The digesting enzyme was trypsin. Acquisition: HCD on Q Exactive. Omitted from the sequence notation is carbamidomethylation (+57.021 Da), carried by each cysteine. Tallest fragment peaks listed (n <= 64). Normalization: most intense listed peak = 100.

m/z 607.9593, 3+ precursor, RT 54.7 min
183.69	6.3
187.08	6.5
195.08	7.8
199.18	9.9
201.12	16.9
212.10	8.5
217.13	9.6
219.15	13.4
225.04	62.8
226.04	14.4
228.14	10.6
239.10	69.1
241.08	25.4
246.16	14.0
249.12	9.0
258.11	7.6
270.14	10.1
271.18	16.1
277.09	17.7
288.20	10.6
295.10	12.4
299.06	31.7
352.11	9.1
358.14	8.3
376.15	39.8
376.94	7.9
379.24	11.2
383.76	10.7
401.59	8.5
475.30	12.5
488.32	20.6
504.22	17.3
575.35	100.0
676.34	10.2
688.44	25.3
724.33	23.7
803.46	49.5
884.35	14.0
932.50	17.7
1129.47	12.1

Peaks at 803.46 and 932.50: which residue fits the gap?
The separation is 129.04, consistent with glutamate (E) at residue mass 129.04.

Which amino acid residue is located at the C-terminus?
R, that is, arginine.

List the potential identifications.
M(+15.99)EVQEQEEDISSLIR - 99%

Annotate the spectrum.
- int(IS), 201.12
- int(VQ), 228.14
- y2-17, 271.18
- b2, 277.09
- y2, 288.20
- b3-18, 358.14
- b3, 376.15
- y4, 488.32
- b4, 504.22
- y5, 575.35
- y6, 688.44
- y7, 803.46
- y8, 932.50

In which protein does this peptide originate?
DNA-dependent protein kinase catalytic subunit (PRKDC, P78527), residues 3218 to 3232.

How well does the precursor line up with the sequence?
Computed m/z 607.9560, giving +5.4 ppm error.